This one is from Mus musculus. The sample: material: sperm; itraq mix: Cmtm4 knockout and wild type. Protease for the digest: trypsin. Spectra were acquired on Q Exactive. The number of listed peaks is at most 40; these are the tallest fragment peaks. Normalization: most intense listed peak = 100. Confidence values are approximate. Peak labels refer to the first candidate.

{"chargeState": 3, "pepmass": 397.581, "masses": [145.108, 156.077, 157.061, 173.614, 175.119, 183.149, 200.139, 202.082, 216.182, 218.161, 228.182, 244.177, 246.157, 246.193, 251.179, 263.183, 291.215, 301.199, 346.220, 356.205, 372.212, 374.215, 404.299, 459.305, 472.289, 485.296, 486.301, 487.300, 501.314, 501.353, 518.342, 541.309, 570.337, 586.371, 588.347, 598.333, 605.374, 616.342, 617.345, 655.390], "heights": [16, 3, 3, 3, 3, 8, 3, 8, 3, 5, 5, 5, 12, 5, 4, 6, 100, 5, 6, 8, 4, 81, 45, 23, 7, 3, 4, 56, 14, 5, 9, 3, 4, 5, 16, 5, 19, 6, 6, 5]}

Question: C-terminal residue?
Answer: K, lysine.

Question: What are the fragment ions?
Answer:
  291.215 y1
  404.299 y2
  518.342 y3
  605.374 y4
  246.157 b1
  374.215 b2
  487.300 b3
  586.371 b4
  501.314 y3-NH3
  588.347 y4-NH3
  356.205 b2-H2O
  655.390 b5-H2O
  218.161 a1
  346.220 a2
  459.305 a3
  202.082 SN internal
  145.108 intact tag

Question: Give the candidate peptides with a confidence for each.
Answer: (+144.10)-TQLVSNLK(+144.10), probability 99%

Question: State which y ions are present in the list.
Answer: y1, y2, y3 and y4.

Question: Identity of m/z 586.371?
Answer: m/z 586.371 is identified as b4, representing the first 4 residues (TQLV), charge 1+.

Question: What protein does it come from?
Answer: Aspartate aminotransferase, mitochondrial (Got2, P05202), residues 356 to 363.

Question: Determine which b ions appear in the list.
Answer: b1, b2, b3 and b4.